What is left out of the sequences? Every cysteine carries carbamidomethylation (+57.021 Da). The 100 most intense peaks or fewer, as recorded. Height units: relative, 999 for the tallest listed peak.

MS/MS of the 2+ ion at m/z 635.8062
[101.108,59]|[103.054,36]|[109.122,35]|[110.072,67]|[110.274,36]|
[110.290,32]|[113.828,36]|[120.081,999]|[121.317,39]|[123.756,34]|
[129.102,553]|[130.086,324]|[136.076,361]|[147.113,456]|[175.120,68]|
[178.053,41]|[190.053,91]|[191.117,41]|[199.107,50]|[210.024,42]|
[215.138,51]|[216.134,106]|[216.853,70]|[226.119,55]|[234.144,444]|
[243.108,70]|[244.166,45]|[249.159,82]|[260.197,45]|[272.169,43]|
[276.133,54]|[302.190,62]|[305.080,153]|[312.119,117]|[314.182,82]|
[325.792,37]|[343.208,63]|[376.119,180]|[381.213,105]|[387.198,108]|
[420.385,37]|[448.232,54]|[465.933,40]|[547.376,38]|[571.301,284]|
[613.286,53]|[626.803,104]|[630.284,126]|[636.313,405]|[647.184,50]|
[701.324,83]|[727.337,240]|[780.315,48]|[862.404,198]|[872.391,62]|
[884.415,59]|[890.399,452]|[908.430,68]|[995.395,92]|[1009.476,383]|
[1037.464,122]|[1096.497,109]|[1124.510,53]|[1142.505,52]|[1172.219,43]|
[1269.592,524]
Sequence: ETRPEGGYFSK, high
Error: -0.9 ppm
Matched intensity: 56%
Bond coverage: 5 of 10
Order not fixed by the main ion series: E1-R3, P4-G7
Assigned peaks:
mz,ion
147.113,y1
234.144,y2
381.213,y3
884.415,y8
387.198,b3
727.337,b7
890.399,b8
1037.464,b9
129.102,y1-H2O
130.086,y1-NH3
216.134,y2-H2O
872.391,b8-H2O
862.404,a8
1009.476,a9
626.803,parent-H2O^2+
101.108,K immonium
120.081,F immonium
136.076,Y immonium

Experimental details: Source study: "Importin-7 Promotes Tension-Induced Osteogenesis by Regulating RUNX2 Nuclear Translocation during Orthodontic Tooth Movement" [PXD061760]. organism=Rattus norvegicus. The sample: material: bone marrow mesenchymal stem cells (lysate); pull-down: IgG control; extract: immunoprecipitate. Proteins were cut into peptides with trypsin. Data were collected on Q Exactive. Note that fragments of known charge are reported as if singly charged.